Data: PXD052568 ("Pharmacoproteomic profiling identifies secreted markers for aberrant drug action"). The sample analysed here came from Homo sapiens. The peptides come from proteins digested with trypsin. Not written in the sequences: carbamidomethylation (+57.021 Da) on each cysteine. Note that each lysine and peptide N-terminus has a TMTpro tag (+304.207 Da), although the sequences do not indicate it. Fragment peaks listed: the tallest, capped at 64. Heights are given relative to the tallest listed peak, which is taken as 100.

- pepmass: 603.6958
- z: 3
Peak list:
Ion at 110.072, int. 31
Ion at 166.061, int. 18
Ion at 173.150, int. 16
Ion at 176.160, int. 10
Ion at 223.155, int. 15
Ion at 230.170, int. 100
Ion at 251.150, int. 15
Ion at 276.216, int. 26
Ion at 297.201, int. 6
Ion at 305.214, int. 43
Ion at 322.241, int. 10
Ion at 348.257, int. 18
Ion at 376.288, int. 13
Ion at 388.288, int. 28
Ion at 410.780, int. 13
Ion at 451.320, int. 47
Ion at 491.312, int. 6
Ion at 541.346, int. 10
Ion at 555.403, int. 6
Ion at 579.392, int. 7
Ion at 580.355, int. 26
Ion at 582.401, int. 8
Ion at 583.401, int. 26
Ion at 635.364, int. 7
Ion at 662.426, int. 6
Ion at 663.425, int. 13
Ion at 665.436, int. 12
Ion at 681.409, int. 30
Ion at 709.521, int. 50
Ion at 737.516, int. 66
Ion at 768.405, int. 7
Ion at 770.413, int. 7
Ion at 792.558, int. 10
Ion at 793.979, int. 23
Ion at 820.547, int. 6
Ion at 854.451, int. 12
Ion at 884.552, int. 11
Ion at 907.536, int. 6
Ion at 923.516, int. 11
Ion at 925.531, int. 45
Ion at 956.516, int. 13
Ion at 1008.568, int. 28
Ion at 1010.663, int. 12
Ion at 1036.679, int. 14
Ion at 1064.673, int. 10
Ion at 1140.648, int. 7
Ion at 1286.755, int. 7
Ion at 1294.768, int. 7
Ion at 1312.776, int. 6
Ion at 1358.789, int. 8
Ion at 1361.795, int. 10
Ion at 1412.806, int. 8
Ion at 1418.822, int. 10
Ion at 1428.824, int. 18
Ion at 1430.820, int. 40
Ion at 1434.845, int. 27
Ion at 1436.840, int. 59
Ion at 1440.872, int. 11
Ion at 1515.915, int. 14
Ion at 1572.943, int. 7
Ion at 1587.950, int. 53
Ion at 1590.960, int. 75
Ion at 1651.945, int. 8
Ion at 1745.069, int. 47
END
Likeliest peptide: KM[Oxidation]PFTEK (confident)
Modifications: oxidation on M2 | Molecular formula: C64[13C]21H140N12[15N]6O21S | Monoisotopic mass: 1808.0688 Da | Protein match: X-ray repair cross-complementing protein 6 (XRCC6, P12956) | Organism: Homo sapiens | Order taken from the database: P3-F4, T5-E6
Peak identities:
mz,ion
305.214,cleaved tag
451.320,y1
681.409,y3
709.521,a1
737.516,b1
884.552,b2
925.531,y5
1008.568,y6-64
1064.673,b4-64
1294.768,b6-64